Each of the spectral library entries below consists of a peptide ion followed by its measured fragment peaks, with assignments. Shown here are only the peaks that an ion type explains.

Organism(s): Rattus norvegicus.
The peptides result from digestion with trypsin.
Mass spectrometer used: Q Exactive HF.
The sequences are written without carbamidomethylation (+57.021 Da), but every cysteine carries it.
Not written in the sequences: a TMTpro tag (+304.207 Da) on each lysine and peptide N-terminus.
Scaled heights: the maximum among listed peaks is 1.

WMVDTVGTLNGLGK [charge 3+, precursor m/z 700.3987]
159.076 [0.07] <int GT>;
172.072 [0.14] <int NG>;
173.129 [0.06] <int TV-CO>;
201.123 [0.06] <int TV>;
215.139 [0.07] <int TL>;
217.082 [0.06] <int DT>;
285.156 [0.11] <int LNG>;
305.214 [0.13] <cleaved tag>;
451.319 [0.44] <y1+>;
491.294 [0.13] <b1+>;
508.341 [1.00] <y2+>;
621.424 [0.12] <y3+>;
622.333 [0.44] <b2+>;
678.445 [0.28] <y4+>;
721.402 [0.37] <b3+>;
775.462 [0.21] <y5-NH3+>;
792.490 [0.30] <y5+>;
836.428 [0.61] <b4+>;
919.467 [0.42] <b5-H2O+>;
937.476 [0.67] <b5+>;
1036.542 [0.13] <b6+>;
1093.569 [0.13] <b7+>;
1176.605 [0.12] <b8-H2O+>
ID confidence: 99%

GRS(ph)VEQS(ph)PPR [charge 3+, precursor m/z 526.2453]
112.087 [0.09] <imm(R-NH3)>;
175.119 [0.47] <y1+>;
255.145 [0.07] <y2-NH3+>;
272.171 [0.13] <y2+>;
351.213 [0.09] <y3-H2O+>;
352.197 [0.12] <y3-NH3+>;
369.224 [1.00] <y3+>;
438.245 [0.13] <y4-H3PO4+>;
518.336 [0.19] <b2+>;
566.303 [0.21] <y5-H3PO4+>;
587.358 [0.33] <b3-H3PO4+>;
657.339 [0.10] <a3+>;
685.334 [0.17] <b3+>;
686.426 [0.12] <b4-H3PO4+>;
695.346 [0.18] <y6-H3PO4+>;
794.413 [0.17] <y7-H3PO4+>;
815.468 [0.13] <b5-H3PO4+>;
885.451 [0.07] <a5+>;
913.444 [0.14] <b5+>;
943.528 [0.07] <b6-H3PO4+>;
1041.502 [0.08] <b6+>;
1110.525 [0.30] <b7-H3PO4+>
ID confidence: 99%